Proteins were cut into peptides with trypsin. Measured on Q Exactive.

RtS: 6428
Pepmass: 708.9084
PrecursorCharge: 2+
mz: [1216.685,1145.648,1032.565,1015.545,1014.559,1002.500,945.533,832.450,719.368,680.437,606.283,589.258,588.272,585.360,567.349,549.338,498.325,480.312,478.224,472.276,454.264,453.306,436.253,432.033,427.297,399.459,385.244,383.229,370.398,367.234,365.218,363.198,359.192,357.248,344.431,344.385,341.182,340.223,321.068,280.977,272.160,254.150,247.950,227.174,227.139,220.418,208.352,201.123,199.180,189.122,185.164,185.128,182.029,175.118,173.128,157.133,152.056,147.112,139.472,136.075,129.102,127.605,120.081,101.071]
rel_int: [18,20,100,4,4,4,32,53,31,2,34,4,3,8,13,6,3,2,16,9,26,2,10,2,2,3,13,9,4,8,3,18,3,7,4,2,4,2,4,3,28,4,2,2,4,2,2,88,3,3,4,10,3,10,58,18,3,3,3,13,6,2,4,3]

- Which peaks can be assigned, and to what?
  175.12 = y(1), 363.20 = y(3), 478.22 = y(4), 606.28 = y(5), 719.37 = y(6), 832.45 = y(7), 945.53 = y(8), 1032.57 = y(9), 1145.65 = y(10), 1216.69 = y(11), 201.12 = b(2), 272.16 = b(3), 385.24 = b(4), 472.28 = b(5), 585.36 = b(6), 588.27 = y(5)-H2O, 589.26 = y(5)-NH3, 1014.56 = y(9)-H2O, 1015.55 = y(9)-NH3, 254.15 = b(3)-H2O, 367.23 = b(4)-H2O, 454.26 = b(5)-H2O, 567.35 = b(6)-H2O, 680.44 = b(7)-H2O, 173.13 = a(2), 357.25 = a(4), 157.13 = int. LA-CO, 185.13 = int. LA, 199.18 = int. LI-CO, 227.17 = int. LI, 101.07 = imm Q

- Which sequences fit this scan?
  SLAISLILQDTSR (very high, 99%)

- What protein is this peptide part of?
  Phenylalanine--tRNA ligase beta subunit (pheT, Q8XE32, Escherichia coli), residues 755 to 767.

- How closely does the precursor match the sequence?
  The deviation from the calculated m/z of 708.9065 is +2.7 ppm.

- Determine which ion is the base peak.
  That peak, m/z 1032.565, is y(9): the last 9 residues (SLILQDTSR), charge 1+.